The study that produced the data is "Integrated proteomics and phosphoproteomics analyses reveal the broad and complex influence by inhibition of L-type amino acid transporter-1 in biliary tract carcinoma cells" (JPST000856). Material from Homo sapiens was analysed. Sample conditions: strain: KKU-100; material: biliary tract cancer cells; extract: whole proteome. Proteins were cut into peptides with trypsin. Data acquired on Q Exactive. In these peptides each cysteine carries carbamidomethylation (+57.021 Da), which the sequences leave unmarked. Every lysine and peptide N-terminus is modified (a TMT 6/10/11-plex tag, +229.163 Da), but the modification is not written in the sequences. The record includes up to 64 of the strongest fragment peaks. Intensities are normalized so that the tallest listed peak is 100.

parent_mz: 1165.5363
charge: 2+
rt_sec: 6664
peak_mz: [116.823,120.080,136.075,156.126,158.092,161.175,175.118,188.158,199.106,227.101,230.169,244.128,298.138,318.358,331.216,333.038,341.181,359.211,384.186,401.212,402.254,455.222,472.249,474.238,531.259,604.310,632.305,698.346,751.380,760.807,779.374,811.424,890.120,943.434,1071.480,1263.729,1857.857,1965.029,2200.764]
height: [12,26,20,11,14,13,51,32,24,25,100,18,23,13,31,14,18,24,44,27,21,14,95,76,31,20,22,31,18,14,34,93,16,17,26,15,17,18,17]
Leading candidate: EDGTFYEFGEDIPEAPER
Certainty: 0.99
PTMs: only the fixed ones | Chemical formula: C101[13C]4H149N22[15N]O37 | Share of listed intensity explained: 76% | Bond coverage: 11 of 17 | From protein: Asparagine--tRNA ligase, cytoplasmic (NARS1, O43776) | Protein positions: 408-425 | Taxon: Homo sapiens | Stretches of unproven order: Y6-E7, F8-D11, P13-E14, P16-E17
Ion assignments: 120.080: immonium F | 136.075: immonium Y | 158.092: y_1-NH3 | 175.118: y_1 | 199.106: int(PE-CO) | 227.101: int(PE) | 230.169: whole tag | 298.138: int(PEA) | 331.216: a_1 | 359.211: b_1 | 384.186: y_3-NH3 | 401.212: y_3 | 455.222: y_4-NH3 | 472.249: y_4 | 474.238: b_2 | 531.259: b_3 | 604.310: a_4 | 632.305: b_4 | 698.346: y_6 | 751.380: a_5 | 779.374: b_5 | 811.424: y_7 | 1071.480: b_7